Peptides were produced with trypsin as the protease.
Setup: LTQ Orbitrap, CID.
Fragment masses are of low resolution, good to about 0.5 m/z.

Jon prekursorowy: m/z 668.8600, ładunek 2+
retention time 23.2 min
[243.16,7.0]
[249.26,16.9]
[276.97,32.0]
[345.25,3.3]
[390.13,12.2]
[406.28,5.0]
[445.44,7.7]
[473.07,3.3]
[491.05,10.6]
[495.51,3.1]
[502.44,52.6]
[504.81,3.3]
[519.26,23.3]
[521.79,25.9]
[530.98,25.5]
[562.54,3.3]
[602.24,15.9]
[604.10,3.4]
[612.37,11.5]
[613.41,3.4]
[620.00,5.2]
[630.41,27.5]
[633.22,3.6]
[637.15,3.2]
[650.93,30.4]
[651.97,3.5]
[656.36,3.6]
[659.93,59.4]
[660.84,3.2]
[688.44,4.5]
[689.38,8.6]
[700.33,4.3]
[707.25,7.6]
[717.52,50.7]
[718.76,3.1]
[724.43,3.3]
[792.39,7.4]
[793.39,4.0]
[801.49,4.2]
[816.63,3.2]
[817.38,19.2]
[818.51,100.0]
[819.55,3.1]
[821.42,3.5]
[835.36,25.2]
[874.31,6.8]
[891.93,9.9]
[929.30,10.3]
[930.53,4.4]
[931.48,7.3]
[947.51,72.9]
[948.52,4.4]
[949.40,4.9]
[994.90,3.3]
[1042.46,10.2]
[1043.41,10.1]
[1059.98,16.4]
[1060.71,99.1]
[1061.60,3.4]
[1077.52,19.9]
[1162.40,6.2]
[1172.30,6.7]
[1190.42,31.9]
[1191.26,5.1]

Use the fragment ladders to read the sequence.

From precursor m/z 668.8600 and charge 2+, the neutral mass comes to 1335.705 Da.

y ladder (C-terminus first), start = water + proton (19.018):
y? 445.44: +426.42 = a gap (residues unknown)
y? 502.44: +57.00 = G
y? 630.41: +127.97 = K/Q
y? 717.52: +87.11 = S
y? 818.51: +100.99 = T
y? 947.51: +129.00 = E
y? 1060.71: +113.20 = L/I
Difference between MH+ and the last y ion: 276.00 = possibly E + F, or E + M(+15.99), or L/I + Y (order not shown)

The b series is read from the N-terminus and starts from a proton (1.007):
b2 276.97: +275.96 = possibly E + F, or E + M(+15.99), or L/I + Y (order not shown)
b3 390.13: +113.16 = L/I
b4 519.26: +129.13 = E
b6 707.25: +187.99 = possibly G + M, or S + T (order not shown)
b7 835.36: +128.11 = K/Q
b? 949.40: +114.04 = maybe N, or G + G
b? 1077.52: +128.12 = K/Q
b? 1190.42: +112.90 = L/I
What is left from the last b ion to MH+ less water: 128.28 = K/Q

Given the precursor mass, the b ion at 949.40 and the y ion at 445.44 break bonds that are 57.12 apart: G

From these steps alone: [275.96]LETS(K/Q)GG(K/Q)L(K/Q). Mass does not tell L from I, so L stands for either.

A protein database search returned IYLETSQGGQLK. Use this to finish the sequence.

- IY: calculated 276.147, observed 275.96
Whole peptide: calculated 1335.703 Da, measured 1335.705.

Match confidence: 0.99
Ion assignments: 243.16 [y(2)-17], 249.26 [a(2)], 276.97 [b(2)], 390.13 [b(3)], 445.44 [y(4)], 502.44 [y(5)], 519.26 [b(4)], 521.79 [y(10)-18(2+)], 530.98 [y(10)(2+)], 602.24 [b(5)-18], 612.37 [y(11)(2+) or y(6)-18], 630.41 [y(6)], 659.93 [parent-18(2+)], 689.38 [b(6)-18], 700.33 [y(7)-17], 707.25 [b(6)], 717.52 [y(7)], 801.49 [y(8)-17], 817.38 [b(7)-18], 818.51 [y(8)], 819.55 [y(8) isotope], 835.36 [b(7)], 874.31 [b(8)-18], 931.48 [b(9)-18], 947.51 [y(9)], 948.52 [y(9) isotope], 949.40 [b(9)], 1042.46 [y(10)-18], 1060.71 [y(10)], 1061.60 [y(10) isotope], 1077.52 [b(10)], 1190.42 [b(11)], 1191.26 [b(11) isotope]